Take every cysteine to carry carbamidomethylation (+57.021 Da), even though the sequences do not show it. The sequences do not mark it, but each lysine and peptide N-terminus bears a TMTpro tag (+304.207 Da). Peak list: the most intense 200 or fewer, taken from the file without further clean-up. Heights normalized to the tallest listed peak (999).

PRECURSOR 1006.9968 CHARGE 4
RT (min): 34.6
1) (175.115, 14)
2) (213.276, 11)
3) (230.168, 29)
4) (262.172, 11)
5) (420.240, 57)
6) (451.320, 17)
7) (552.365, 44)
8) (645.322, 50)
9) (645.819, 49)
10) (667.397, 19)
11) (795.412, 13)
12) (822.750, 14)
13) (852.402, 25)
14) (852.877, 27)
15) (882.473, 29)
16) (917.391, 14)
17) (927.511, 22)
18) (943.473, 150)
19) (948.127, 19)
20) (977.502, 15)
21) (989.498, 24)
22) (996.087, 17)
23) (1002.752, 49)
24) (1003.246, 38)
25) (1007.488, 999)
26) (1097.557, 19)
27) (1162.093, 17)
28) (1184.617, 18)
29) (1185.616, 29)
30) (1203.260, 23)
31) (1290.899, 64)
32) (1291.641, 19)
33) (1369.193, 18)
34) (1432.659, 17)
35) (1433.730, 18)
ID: DSRPSQAAGDNQGDEAKEQTFSGGTSQDTK [0.90]
PTMs: only the fixed ones
Explained intensity: 19%
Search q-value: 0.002
From protein: Thyroid hormone receptor-associated protein 3 (THRAP3, Q9Y2W1)
Measured neutral mass: 4023.958 Da
Order not fixed by the main ion series: S2-D10, N11-D14, E15-F21, G23-T25, S26-Q27
Peak labels:
| m/z | ion |
|---|---|
| 420.240 | b1 |
| 645.322 | b10^2 |
| 645.819 | b10^2 M+1 |
| 1002.752 | precursor-NH3^4 |
| 552.365 | y2 |
| 882.473 | y5 |
| 852.402 | b14^2 |
| 667.397 | y3 |
| 1097.557 | y8 |
| 1184.617 | y9 |
| 451.320 | y1 |

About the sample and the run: Species in the dataset: Homo sapiens and Bos taurus. Sample conditions: strain: Expi293; material: cell line tryptic peptides; treatment: Tris quench. The protease used was trypsin. Acquisition details: instrument Orbitrap Ascend, fragmentation HCD.